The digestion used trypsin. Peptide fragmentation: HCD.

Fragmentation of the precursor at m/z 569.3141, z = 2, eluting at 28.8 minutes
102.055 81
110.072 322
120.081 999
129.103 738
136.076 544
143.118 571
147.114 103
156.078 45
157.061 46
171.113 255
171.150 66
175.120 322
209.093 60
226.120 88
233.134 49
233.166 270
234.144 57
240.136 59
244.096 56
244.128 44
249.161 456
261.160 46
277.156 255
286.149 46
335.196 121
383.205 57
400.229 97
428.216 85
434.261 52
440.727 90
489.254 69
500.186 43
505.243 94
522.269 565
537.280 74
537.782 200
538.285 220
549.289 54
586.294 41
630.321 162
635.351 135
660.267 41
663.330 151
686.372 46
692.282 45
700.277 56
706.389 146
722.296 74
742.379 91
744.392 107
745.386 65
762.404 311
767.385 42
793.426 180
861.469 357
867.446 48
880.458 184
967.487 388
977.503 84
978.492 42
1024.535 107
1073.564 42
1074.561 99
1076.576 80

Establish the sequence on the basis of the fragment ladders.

The precursor is at m/z 569.3141, its charge is 2+, and its neutral mass is 1136.614 Da.

The y ions, taken from the C-terminus, build up from water plus a proton (19.018):
y1 147.114: +128.096 = K
y2 234.144: +87.030 = S
y3 335.196: +101.052 = T
y4 434.261: +99.065 = V
y5 549.289: +115.028 = D
y6 663.330: +114.041 = N
y7 762.404: +99.074 = V
y8 861.469: +99.065 = V
y9 1024.535: +163.066 = Y
Gap from the last y ion to MH+: 113.09 = L/I

It matches IYVVNDVTSK, which is 1136.608 Da by calculation. Note that the steps do not separate L from I.

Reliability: high, 99%
Annotation: y1-H2O (129.103); Y immonium (136.076); a2 (249.161); y8 (861.469); y7 (762.404); b2 (277.156); y6 (663.330); y3 (335.196); y9 (1024.535); y7-H2O (744.392); y1 (147.114); VVND internal (428.216); y7-NH3 (745.386); y2 (234.144); y5 (549.289); y4 (434.261)